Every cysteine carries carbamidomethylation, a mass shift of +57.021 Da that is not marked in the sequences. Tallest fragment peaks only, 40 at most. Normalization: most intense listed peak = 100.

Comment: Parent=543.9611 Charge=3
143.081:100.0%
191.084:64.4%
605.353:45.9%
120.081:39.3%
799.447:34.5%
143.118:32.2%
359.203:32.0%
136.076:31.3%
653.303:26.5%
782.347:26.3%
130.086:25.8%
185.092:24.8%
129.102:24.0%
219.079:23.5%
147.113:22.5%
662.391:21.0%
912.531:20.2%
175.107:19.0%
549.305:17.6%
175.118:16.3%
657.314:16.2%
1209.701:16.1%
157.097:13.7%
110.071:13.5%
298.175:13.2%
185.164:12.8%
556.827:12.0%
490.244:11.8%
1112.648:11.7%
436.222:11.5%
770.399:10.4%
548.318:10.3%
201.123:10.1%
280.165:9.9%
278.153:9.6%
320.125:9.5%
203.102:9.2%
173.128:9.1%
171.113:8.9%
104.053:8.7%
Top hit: SMTTPSILHILSAMK
Conf.: 0.75
Not ruled out: SMTTPSILHILAAM(+15.99)K [0.25]
Another sequence also explains some of the peaks.
Assignments under the best match:
Imm-M	104.05
Imm-H	110.07
y1-H2O	129.10
y1-NH3	130.09
y1	147.11
int. PS-CO	157.10
int. SI-CO	173.13
int. TT-CO	175.11
int. PS	185.09
a2	191.08
int. SI	201.12
int. TT	203.10
b2	219.08
y2	278.15
int. PSI-H2O	280.17
int. PSI	298.18
b3	320.13
y4	436.22
y10-NH3(2+)	548.32
y5	549.31
y10(2+)	556.83
y11(2+)	605.35
y6	662.39
y7	799.45
y8	912.53
y10	1112.65
y11	1209.70

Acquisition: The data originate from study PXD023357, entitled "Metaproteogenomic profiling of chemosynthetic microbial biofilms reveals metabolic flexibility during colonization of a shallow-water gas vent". Sample details: organism: microbial mat metagenome (Epsilon- and Gammaproteobacteria); material: filamentous microbial biofilm; setting: shallow-water marine gas vent, about 3 m depth; extract: total protein, Laemmli buffer and urea, in-gel trypsin digest; method: label-free nanoLC-MS/MS, C18, Q Exactive HF, data-dependent acquisition. Digest: trypsin.